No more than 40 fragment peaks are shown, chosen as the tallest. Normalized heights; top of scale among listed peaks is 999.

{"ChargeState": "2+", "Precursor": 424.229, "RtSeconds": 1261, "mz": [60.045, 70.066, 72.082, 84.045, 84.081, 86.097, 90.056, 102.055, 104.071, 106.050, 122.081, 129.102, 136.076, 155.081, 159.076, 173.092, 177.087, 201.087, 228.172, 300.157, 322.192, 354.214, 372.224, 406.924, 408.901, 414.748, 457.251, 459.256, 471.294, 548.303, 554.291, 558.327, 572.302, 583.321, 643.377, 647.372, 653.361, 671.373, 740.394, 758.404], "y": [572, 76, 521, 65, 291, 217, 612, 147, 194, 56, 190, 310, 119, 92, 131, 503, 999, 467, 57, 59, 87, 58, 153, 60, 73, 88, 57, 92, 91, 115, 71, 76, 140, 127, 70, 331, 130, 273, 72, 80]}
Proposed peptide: AEVKGSVSA
How sure: 0.99
PTMs: none
Formula: C35H62N10O14
Calculated monoisotopic mass: 846.4447 Da
Share of listed intensity explained: 74%
Protein match: ATP-dependent DNA helicase Q5 (RECQL5, O94762)
Position in protein: 881-889
Taxon: Homo sapiens
Observed mass: 846.443 Da
Marked peaks:
| m/z | ion |
|---|---|
| 90.056 | y1+ |
| 177.087 | y2+ |
| 548.303 | y6+ |
| 647.372 | y7+ |
| 201.087 | b2+ |
| 300.157 | b3+ |
| 572.302 | b6+ |
| 671.373 | b7+ |
| 758.404 | b8+ |
| 159.076 | y2-H2O+ |
| 554.291 | b6-H2O+ |
| 653.361 | b7-H2O+ |
| 740.394 | b8-H2O+ |
| 173.092 | a2+ |
| 643.377 | a7+ |
| 228.172 | int VK |
| 372.224 | int VKGS |
| 60.045 | S immonium |
| 72.082 | V immonium |
| 84.045 | E-H2O immonium |
| 84.081 | K-NH3 immonium |
| 102.055 | E immonium |

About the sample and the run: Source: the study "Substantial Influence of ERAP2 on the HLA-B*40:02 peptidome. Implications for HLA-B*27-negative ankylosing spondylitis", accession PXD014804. Source species: Homo sapiens. The sample: strain: HMy2.C1R transfected with HLA-B*40:02; material: B lymphoblastoid cells; extract: HLA class I-bound peptides (W6/32 immunoaffinity, acid elution). Prep note: protease digestion skipped. The instrument was Q Exactive, and the fragmentation method was HCD.